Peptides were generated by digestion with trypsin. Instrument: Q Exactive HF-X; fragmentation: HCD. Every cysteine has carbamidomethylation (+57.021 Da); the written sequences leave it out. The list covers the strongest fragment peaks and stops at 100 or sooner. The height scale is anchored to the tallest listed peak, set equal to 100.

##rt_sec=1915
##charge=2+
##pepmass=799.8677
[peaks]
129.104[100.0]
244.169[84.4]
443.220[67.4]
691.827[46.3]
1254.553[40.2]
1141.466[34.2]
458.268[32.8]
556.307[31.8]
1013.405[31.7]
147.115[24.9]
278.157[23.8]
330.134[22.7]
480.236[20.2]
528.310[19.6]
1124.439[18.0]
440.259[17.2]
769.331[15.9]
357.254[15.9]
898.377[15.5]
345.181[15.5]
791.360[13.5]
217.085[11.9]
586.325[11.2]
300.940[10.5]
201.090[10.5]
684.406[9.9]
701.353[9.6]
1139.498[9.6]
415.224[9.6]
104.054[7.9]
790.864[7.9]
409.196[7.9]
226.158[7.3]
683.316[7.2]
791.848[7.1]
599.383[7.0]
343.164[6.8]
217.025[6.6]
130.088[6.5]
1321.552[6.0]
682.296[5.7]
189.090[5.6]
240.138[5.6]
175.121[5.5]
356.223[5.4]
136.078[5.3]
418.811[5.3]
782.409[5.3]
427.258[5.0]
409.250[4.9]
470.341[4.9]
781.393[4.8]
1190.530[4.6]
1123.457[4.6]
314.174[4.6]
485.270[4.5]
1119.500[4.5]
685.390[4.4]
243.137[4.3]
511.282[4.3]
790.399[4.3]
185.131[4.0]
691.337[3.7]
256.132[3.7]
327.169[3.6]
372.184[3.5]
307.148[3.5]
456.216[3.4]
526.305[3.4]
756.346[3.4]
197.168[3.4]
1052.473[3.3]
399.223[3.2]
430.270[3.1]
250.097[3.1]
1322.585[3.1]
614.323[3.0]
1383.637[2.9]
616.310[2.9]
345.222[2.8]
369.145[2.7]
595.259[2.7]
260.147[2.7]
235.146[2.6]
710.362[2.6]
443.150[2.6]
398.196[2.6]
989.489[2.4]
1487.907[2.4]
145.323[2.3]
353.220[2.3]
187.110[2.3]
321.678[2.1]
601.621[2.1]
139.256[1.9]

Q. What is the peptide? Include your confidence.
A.
#1 SEKLQDESSDAMMK (confident)

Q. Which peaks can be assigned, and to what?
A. y1-H2O at 129.104, y12 2+ at 691.827, y11 at 1254.553, y10 at 1141.466, b4 at 458.268, y9 at 1013.405, y1 at 147.115, y2 at 278.157, y4 at 480.236, y10-NH3 at 1124.439, b4-H2O at 440.259, y7 at 769.331, y8 at 898.377, b3 at 345.181, parent-NH3 2+ at 791.360, b2 at 217.085, b5 at 586.325, b6 at 701.353, M immonium at 104.054, parent-H2O 2+ at 790.864, y3 at 409.196, y12-NH3 2+ at 683.316, y1-NH3 at 130.088, y6 at 682.296, a2 at 189.090, b11 at 1190.530, y10-H2O at 1123.457, b10 at 1119.500, b3-H2O at 327.169, y13 2+ at 756.346, a4 at 430.270, y5 at 595.259, y2-H2O at 260.147

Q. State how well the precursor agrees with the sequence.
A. The mass error is +15.3 ppm, as the calculated m/z is 799.8555.

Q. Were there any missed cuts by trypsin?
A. Yes; the enzyme missed 1, after K3.

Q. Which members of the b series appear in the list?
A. b2, b3, b4, b5, b6, b10 and b11.